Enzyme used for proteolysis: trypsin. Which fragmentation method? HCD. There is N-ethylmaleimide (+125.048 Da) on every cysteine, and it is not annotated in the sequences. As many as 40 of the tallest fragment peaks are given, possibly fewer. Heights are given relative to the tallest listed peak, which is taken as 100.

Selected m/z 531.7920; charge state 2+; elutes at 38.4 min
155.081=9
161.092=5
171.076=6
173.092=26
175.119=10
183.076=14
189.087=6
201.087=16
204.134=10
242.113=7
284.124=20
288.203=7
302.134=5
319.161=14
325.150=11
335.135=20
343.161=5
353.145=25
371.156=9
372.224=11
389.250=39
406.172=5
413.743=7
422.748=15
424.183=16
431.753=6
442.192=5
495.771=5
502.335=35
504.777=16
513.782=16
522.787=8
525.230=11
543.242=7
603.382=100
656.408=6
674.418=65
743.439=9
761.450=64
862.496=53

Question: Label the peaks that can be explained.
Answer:
  175.119 y1 +R
  288.203 y2 +L
  389.250 y3 +T
  502.335 y4 +I
  603.382 y5 +T
  674.418 y6 +A
  761.450 y7 +S
  862.496 y8 +T
  431.753 y8++
  201.087 b2 +EA
  302.134 b3 +T
  372.224 y3-NH3
  656.408 y6-H2O
  743.439 y7-H2O
  422.748 y8-H2O++
  183.076 b2-H2O
  284.124 b3-H2O
  371.156 b4-H2O
  442.192 b5-H2O
  543.242 b6-H2O
  173.092 a2
  522.787 prec-H2O++
  161.092 internal-TS-CO
  171.076 internal-TS-H2O
  189.087 internal-TS

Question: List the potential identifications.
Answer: EATSATITLR, almost certain